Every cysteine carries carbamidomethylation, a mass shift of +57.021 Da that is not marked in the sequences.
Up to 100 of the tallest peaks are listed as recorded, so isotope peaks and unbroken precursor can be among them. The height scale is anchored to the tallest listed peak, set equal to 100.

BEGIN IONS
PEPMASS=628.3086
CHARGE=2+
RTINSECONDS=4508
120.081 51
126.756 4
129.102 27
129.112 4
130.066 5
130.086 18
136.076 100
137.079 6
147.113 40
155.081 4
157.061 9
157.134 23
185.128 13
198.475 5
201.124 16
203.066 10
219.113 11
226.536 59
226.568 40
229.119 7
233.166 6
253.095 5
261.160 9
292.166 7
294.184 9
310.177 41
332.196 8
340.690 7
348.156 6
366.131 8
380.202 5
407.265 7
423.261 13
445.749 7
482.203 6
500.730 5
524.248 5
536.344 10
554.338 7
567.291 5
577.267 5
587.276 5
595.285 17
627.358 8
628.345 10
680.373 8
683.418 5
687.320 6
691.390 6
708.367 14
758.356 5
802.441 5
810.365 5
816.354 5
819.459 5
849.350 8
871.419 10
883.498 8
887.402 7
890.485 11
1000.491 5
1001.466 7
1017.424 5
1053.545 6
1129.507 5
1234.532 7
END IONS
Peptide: SDYAQHFLFK
Conf.: 99%
Chemical formula: C60H82N14O16; Calculated mass: 1254.6033 Da; Error: -0.5 ppm; Share of listed intensity explained: 41%; Bond coverage: 8 of 9; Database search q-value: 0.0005; Order not shown by the fragments: S1-D2
Peak labels: 136.08 immonium Y; 120.08 immonium F; 147.11 y(1); 129.10 y(1)-18; 130.09 y(1)-17; 890.49 y(7); 203.07 b(2); 294.18 y(2); 366.13 b(3); 849.35 b(7); 554.34 y(4); 445.75 y(7)^2; 407.27 y(3); 691.39 y(5); 137.08 immonium Y+i; 1053.55 y(8); 819.46 y(6); 802.44 y(6)-17

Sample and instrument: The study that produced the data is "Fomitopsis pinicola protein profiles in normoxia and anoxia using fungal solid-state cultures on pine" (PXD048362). The material is from Fomitopsis pinicola. enzyme=trypsin. Instrument for these spectra: Orbitrap Exploris 480.